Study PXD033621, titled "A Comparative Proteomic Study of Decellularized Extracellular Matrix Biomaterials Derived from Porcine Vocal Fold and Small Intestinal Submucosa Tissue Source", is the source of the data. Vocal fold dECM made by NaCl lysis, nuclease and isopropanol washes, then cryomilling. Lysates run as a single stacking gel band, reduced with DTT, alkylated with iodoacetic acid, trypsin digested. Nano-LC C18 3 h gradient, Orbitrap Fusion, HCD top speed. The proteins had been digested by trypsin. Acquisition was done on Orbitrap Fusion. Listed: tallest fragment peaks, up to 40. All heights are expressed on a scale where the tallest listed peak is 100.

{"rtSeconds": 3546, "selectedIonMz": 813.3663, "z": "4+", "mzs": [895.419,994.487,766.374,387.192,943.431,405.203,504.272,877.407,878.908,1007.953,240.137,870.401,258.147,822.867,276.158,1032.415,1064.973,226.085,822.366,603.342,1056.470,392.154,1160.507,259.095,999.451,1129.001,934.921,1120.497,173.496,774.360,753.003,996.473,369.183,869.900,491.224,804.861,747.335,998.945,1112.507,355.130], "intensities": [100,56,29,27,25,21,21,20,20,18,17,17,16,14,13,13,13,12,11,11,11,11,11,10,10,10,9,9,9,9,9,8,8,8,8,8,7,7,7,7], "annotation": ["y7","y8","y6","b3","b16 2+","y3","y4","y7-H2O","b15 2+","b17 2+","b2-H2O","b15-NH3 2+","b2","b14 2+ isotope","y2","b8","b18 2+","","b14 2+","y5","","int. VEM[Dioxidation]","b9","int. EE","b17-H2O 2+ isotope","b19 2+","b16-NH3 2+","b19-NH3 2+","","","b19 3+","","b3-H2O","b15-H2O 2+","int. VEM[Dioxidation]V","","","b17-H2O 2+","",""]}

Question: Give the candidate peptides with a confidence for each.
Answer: {"EKEEEEEEKPNQGSIEENQVEM[Dioxidation]VVEEK": "90%"}

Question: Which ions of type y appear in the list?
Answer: y2, y3, y4, y5, y6, y7 and y8.